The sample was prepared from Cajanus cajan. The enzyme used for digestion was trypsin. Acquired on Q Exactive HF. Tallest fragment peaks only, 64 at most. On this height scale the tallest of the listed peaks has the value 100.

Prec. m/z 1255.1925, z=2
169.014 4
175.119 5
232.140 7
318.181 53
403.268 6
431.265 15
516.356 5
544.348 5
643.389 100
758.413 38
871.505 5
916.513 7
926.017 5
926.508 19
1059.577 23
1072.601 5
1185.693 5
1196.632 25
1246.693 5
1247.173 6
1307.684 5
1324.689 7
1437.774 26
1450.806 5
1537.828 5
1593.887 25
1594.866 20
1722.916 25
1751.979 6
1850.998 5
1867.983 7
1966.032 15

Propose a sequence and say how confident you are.
GLFIIDKEGVIQHSTIN(deam)NLAIGR
Reliability: very strong, 98%
Other possibilities: nothing close

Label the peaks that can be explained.
175.119: y1, 232.140: y2, 643.389: y6, 758.413: y7, 871.505: y8, 1059.577: y10, 1196.632: y11, 1324.689: y12, 1437.774: y13, 1593.887: y15, 1722.916: y16, 1850.998: y17, 926.017: y17(2+), 1966.032: y18, 318.181: b3, 431.265: b4, 544.348: b5, 916.513: b8, 1072.601: b10, 1185.693: b11, 1450.806: b13, 1537.828: b14, 1751.979: b16, 1307.684: y12-NH3, 403.268: a4, 516.356: a5, 1246.693: parent-NH3(2+)

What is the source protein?
thioredoxin-dependent peroxiredoxin (KK1_006499, A0A151U3D7), residues 190 to 212.

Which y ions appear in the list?
y1, y2, y6, y7, y8, y10, y11, y12, y13, y15, y16, y17 and y18.